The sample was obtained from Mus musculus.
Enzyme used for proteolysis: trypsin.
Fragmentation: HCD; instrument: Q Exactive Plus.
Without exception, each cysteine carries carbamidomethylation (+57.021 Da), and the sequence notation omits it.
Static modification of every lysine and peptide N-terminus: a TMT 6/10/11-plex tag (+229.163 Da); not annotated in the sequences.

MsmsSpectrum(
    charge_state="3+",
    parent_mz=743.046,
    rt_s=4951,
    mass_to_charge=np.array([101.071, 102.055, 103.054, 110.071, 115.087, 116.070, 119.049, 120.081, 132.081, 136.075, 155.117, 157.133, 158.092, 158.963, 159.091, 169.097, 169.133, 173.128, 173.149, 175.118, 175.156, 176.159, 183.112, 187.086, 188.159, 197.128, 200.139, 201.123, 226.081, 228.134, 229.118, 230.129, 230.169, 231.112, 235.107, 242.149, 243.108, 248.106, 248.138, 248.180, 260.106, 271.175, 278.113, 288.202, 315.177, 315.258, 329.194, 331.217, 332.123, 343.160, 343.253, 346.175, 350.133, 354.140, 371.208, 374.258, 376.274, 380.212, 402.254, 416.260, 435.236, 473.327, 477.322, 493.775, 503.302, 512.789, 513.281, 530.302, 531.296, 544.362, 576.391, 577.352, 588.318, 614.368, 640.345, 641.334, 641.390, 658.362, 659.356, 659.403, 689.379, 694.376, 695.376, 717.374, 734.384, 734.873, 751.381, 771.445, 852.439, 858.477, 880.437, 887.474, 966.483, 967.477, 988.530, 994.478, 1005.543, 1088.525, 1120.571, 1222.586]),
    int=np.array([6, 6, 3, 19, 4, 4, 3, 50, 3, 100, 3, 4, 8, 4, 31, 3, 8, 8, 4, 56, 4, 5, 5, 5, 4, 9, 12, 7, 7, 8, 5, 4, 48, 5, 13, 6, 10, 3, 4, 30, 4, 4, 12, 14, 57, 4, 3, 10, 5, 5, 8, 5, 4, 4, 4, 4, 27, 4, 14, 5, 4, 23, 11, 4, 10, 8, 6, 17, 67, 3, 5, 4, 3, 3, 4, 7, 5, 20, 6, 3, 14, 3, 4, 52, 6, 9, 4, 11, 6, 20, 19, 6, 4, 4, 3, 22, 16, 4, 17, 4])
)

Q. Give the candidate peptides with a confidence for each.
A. TAEWYNIDFSLQNQLR (confident, 99%)

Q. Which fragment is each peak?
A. Q immonium at 101.07, E immonium at 102.06, F immonium at 120.08, Y immonium at 136.08, y1-17 at 158.09, W immonium at 159.09, SL-28 internal at 173.13, y1 at 175.12, SL-18 internal at 183.11, NI-28 internal at 200.14, SL internal at 201.12, NI internal at 228.13, ID internal at 229.12, cleaved tag at 230.17, FS internal at 235.11, LQ internal at 242.15, QN internal at 243.11, y2-17 at 271.18, YN internal at 278.11, y2 at 288.20, b1 at 331.22, DFS-18 internal at 332.12, NID internal at 343.16, DFS internal at 350.13, a2 at 374.26, b2 at 402.25, y3 at 416.26, a3 at 503.30, b3-18 at 513.28, y4 at 530.30, b3 at 531.30, y5-17 at 641.33, y5 at 658.36, a4 at 689.38, b4 at 717.37, y6 at 771.45, a5 at 852.44, y7 at 858.48, b5 at 880.44, a6 at 966.48, b6 at 994.48, y8 at 1005.54, y9 at 1120.57, b8 at 1222.59

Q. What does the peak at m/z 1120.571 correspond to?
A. Identity of m/z 1120.571: y9 - the last 9 residues (DFSLQNQLR), charge 1+.